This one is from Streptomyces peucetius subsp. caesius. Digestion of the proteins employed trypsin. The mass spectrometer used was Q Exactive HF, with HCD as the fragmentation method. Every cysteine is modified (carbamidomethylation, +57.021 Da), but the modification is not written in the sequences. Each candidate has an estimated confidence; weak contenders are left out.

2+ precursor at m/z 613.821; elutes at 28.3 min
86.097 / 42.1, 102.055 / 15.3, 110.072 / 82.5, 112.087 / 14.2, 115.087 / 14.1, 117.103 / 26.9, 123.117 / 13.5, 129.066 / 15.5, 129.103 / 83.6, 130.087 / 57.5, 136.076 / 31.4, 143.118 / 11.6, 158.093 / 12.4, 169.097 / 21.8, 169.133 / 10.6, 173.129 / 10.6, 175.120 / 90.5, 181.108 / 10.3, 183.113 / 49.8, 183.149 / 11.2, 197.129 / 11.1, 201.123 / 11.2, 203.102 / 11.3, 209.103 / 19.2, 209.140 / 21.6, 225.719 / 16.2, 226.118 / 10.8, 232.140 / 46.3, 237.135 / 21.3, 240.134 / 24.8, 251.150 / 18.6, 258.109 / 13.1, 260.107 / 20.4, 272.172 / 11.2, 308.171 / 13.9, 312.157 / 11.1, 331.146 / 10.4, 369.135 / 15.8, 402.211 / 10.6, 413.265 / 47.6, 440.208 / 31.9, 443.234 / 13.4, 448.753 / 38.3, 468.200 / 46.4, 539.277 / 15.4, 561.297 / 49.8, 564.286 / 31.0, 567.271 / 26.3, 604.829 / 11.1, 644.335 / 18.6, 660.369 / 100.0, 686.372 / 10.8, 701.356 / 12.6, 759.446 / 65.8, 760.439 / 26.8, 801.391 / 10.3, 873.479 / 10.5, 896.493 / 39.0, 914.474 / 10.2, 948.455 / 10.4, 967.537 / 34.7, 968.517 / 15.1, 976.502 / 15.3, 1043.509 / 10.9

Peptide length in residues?
The peptide has 11 residues.

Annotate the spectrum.
175.12	y(1)
232.14	y(2)
561.30	y(5)
660.37	y(6)
759.45	y(7)
896.49	y(8)
448.75	y(8)(2+)
967.54	y(9)
564.29	y(10)(2+)
260.11	b(2)
331.15	b(3)
468.20	b(4)
567.27	b(5)
158.09	y(1)-17
440.21	a(4)
539.28	a(5)
173.13	int. SL-28
181.11	int. AH-28
183.11	int. SL-18
201.12	int. SL
209.10	int. AH
209.14	int. HV-28
237.14	int. HV
308.17	int. AHV
369.14	int. CAH
86.10	imm(L/I)
102.06	imm(E)
110.07	imm(H)
112.09	imm(R-17)

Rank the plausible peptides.
VCAHVVSLEGR
Certainty: 99%

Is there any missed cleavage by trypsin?
Count: 0.

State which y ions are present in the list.
y1, y2, y5, y6, y7, y8, y9 and y10.